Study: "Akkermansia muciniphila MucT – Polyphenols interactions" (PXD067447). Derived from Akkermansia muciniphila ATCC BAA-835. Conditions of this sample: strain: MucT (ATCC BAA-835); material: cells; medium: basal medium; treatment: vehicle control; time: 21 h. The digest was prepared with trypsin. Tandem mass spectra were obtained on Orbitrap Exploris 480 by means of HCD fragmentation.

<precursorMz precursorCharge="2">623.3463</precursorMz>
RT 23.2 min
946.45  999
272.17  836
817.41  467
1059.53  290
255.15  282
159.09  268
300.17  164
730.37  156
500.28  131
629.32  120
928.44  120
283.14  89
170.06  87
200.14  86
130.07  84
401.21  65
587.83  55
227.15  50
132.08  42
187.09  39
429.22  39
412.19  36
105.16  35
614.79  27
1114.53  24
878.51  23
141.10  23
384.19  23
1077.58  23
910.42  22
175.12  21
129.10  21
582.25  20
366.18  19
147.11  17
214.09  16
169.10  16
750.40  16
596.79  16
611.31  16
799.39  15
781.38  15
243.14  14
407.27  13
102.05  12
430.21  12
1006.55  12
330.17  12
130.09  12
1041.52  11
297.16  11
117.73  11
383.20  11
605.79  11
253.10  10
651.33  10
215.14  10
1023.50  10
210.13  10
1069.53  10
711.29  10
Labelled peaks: y1 147.11 | y3 407.27 | y5 651.33 | y6 750.40 | y7 878.51 | y8 1006.55 | y9 1077.58 | y10++ 587.83 | b2 169.10 | y1-H2O 129.10 | y1-NH3 130.09 | a2 141.10 | Imm-E 102.05
First choice: APAQKVEDFLK, probable
Share of listed intensity explained: 5%
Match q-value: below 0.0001
Species: Akkermansia muciniphila
Precursor neutral mass: 1244.678 Da
Probable second peptide in the scan: WLESTEVEPR [z=2] - y1 175.12 | b2 300.17 | y3 401.21 | y4 500.28 | y5 629.32 | y6 730.37 | y7 817.41 | y8 946.45 | y9 1059.53